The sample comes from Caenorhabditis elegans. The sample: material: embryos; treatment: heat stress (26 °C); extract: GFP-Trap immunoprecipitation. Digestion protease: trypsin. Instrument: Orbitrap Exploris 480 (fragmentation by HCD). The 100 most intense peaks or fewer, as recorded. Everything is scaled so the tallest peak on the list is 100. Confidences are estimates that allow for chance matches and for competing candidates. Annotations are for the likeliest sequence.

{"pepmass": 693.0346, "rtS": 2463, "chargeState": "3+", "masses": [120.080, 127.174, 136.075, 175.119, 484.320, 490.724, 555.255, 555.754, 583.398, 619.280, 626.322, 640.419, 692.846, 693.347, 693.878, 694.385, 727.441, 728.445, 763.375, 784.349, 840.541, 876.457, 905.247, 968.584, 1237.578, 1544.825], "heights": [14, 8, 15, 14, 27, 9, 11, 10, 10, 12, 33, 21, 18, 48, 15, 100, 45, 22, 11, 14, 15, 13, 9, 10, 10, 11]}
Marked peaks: 175.119 = y1, 484.320 = y4, 583.398 = y5, 640.419 = y6, 727.441 = y7, 840.541 = y8, 968.584 = y9, 784.349 = b6, 555.255 = b9 2+, 1237.578 = b10, 619.280 = b10 2+, 555.754 = b9 2+ isotope, 728.445 = y7 isotope
Assignment: C(triox)IHRPEPVEQLSGVPIVR
Conf.: very low
Also possible: none close
Observed mass: 2076.082 Da